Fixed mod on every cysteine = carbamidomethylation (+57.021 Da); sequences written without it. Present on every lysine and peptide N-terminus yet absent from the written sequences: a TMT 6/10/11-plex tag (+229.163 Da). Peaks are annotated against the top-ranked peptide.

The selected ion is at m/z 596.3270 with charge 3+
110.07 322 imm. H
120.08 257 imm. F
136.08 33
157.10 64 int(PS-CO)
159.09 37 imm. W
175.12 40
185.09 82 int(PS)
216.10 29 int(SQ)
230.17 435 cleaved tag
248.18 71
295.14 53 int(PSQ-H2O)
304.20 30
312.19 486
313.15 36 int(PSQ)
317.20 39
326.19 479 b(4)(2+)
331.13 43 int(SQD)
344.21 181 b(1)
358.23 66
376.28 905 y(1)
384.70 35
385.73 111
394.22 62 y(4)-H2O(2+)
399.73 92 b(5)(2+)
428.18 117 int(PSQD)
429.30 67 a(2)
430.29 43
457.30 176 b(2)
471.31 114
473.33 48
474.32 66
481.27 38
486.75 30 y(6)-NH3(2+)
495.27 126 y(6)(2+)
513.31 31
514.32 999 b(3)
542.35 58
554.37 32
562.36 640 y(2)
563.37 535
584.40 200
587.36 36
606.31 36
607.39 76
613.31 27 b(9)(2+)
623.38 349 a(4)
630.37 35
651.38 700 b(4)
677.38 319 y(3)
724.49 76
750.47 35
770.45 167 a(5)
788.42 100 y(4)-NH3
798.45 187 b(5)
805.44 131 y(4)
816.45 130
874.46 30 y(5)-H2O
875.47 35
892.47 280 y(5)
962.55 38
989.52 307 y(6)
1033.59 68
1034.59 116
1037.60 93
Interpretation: NLGHFPSQDWK
Probability correct: 99%
Other candidates: none close
Modifications: only the fixed ones; Molecular formula: C77[13C]8H125N19[15N]2O21; Calculated monoisotopic mass: 1785.9568 Da; Intensity explained: 73%; Backbone bonds with an ion: 10 of 10; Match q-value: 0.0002; Organism: Mus musculus; Measured neutral mass: 1785.959 Da; Order not fixed by the main ion series: none

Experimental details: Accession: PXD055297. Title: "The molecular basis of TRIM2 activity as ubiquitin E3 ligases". Species in the dataset: Homo sapiens and Mus musculus. The sample: method: TMT isobaric labelling, high pH reversed-phase fractionation, nanoLC-MS/MS DDA; fraction: fraction 3. The protease here was trypsin. Fragmentation method: HCD.